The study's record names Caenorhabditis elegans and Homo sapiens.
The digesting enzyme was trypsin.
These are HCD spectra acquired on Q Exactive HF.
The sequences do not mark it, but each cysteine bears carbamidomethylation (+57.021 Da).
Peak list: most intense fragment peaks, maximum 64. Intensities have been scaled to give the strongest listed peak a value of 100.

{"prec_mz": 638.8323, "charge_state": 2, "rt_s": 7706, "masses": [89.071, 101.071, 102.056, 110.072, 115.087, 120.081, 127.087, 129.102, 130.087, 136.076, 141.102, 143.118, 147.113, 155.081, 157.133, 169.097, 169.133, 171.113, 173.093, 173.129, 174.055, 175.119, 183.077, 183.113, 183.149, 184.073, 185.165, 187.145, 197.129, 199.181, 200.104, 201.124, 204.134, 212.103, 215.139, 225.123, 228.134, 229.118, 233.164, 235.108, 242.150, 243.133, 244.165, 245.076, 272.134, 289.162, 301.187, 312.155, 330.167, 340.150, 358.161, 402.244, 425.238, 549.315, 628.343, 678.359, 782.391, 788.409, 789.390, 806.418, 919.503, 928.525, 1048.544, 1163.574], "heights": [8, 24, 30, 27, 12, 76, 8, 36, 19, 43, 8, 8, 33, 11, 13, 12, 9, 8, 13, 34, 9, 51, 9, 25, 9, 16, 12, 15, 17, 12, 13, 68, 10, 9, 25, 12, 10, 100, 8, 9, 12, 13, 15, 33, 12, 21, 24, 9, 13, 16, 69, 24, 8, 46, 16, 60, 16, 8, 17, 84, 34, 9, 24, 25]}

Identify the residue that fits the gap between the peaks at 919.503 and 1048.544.
The gap is 129.041, which matches glutamate (E), residue mass 129.043.

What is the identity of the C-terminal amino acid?
It is arginine (R).

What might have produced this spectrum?
LDELQEFLNR
Confidence: firm

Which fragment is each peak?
{"101.071": "imm Q", "102.056": "imm E", "120.081": "imm F", "175.119": "y(1)+", "201.124": "a(2)+", "215.139": "internal EL-CO", "225.123": "internal EL-H2O", "228.134": "internal LN", "229.118": "b(2)+", "242.150": "internal LQ", "243.133": "internal EL", "245.076": "internal DE", "272.134": "y(2)-NH3+", "289.162": "y(2)+", "330.167": "a(3)+", "340.150": "b(3)-H2O+", "358.161": "b(3)+", "402.244": "y(3)+", "549.315": "y(4)+", "678.359": "y(5)+", "788.409": "y(6)-H2O+", "789.390": "y(6)-NH3+", "806.418": "y(6)+", "919.503": "y(7)+", "1048.544": "y(8)+", "1163.574": "y(9)+"}

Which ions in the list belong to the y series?
y1, y2, y3, y4, y5, y6, y7, y8 and y9.